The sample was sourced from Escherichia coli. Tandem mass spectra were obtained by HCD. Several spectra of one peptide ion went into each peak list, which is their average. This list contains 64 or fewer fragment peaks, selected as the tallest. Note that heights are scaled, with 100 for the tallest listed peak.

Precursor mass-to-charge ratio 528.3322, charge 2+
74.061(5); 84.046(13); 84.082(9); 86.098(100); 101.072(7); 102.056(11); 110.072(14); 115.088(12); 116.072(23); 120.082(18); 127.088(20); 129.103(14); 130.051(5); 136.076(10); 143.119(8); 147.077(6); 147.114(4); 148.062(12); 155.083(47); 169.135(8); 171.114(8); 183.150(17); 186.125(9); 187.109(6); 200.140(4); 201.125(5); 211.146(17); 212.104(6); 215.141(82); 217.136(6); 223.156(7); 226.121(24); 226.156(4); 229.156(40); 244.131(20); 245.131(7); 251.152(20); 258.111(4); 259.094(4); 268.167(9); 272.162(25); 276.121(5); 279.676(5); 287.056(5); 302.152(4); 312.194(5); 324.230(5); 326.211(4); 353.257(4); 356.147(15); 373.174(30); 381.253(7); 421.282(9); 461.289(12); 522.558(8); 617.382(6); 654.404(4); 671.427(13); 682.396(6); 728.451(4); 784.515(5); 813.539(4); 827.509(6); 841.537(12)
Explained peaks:
y1	147.114
y6	671.427
y7	728.451
y8	841.537
b2	215.141
y1-18	129.103
y6-17	654.404
a1	74.061
internal LGP	268.167
internal LAS	272.162
internal LLGP	381.253
imm(K-17)	84.082
imm(L/I)	86.098
Leading candidate: TLLGPRLASK (90%)
Modified residues: none
Calculated mass: 1054.6499 Da
Cleavages seen: 4 of 9
Residues whose order the peaks leave open: T1-L2, P5-S9